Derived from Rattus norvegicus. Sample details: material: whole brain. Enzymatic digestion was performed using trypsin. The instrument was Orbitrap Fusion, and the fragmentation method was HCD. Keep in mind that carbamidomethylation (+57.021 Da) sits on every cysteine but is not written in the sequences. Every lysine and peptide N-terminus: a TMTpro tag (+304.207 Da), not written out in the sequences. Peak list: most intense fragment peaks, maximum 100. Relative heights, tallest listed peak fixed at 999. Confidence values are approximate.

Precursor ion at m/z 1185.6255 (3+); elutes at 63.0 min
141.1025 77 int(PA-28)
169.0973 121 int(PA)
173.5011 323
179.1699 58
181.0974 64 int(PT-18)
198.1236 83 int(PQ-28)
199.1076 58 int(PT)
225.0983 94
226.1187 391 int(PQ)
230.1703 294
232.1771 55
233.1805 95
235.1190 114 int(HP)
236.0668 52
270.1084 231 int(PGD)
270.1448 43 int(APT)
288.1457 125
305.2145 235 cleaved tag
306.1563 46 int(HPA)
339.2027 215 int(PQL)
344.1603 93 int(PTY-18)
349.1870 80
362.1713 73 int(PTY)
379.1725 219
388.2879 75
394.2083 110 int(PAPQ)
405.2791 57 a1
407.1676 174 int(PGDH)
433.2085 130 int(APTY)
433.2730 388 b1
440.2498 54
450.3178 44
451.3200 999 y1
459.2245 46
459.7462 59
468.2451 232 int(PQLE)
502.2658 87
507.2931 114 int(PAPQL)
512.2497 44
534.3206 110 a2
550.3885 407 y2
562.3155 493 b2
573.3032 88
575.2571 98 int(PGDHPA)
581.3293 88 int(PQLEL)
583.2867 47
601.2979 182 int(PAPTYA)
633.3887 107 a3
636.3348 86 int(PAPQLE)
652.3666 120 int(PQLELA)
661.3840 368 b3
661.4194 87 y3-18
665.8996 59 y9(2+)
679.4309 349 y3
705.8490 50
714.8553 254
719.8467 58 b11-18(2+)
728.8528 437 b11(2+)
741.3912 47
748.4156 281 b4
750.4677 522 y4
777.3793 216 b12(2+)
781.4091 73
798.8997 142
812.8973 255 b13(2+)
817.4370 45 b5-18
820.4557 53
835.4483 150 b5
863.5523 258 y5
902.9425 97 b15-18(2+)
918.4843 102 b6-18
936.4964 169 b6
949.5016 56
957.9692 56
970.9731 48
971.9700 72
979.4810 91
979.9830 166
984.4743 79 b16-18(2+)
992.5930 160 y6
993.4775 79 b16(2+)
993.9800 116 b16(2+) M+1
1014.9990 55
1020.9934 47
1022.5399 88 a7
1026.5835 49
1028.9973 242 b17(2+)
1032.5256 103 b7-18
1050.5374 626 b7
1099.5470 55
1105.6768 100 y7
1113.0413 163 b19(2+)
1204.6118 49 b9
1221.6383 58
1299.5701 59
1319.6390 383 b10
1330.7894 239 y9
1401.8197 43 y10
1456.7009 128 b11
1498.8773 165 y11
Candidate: QEVSSTNPGDHPAPTYAPAPQLELAEVK, 99%
Formula: C145[13C]14H250N36[15N]4O51 | Theoretical neutral mass: 3553.8550 Da | Precursor error: -0.1 ppm | Bond coverage: 23 of 27 | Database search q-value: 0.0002 | Order taken from the database: P8-G9, P14-Y16, P20-Q21